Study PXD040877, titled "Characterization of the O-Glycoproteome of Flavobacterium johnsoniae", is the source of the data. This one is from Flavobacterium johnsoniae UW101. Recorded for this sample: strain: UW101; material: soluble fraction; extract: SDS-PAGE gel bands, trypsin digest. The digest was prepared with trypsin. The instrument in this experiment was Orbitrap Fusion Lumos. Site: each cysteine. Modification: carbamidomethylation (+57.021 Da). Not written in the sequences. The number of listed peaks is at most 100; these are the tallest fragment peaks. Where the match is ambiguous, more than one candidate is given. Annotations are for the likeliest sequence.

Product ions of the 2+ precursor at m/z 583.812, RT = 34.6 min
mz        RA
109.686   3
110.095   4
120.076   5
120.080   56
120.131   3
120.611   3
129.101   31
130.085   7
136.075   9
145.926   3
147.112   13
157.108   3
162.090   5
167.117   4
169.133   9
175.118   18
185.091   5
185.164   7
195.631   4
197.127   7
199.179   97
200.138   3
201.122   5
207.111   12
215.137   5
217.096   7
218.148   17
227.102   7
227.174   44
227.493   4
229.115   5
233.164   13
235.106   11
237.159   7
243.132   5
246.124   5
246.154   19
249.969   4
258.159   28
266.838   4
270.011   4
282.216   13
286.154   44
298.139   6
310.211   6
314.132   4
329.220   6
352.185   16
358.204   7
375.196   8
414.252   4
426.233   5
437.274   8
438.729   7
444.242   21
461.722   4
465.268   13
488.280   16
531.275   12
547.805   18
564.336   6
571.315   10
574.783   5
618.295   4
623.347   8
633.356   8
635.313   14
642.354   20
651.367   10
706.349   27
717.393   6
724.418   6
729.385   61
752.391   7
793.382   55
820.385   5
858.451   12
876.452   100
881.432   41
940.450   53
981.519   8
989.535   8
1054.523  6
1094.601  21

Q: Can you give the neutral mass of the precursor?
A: 1165.609 Da, obtained as 2 × (m/z − 1.00728).

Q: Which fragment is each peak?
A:
y1 +R: 175.118
y2 +A: 246.154
y3 +E: 375.196
y4 +I: 488.280
y5 +M(ox): 635.313
y6 +A: 706.349
y7 +S: 793.382
y8 +F: 940.450
b2 +LL: 227.174
y1-H2O: 157.108
y5-CH4SO: 571.315
y6-CH4SO: 642.354
y7-CH4SO: 729.385
y8-CH4SO: 876.452
y8-H2O^2: 461.722
y9-CH4SO: 989.535
a2: 199.179
immonium F: 120.080

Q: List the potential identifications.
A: LLFSAM(ox)IEAR, 99%

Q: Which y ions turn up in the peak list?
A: y1, y2, y3, y4, y5, y6, y7 and y8.

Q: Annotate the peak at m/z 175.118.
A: It is y1 at m/z 175.118: the last residue (R), charge 1+.

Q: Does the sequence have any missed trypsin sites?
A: No missed sites.

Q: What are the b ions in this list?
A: b2.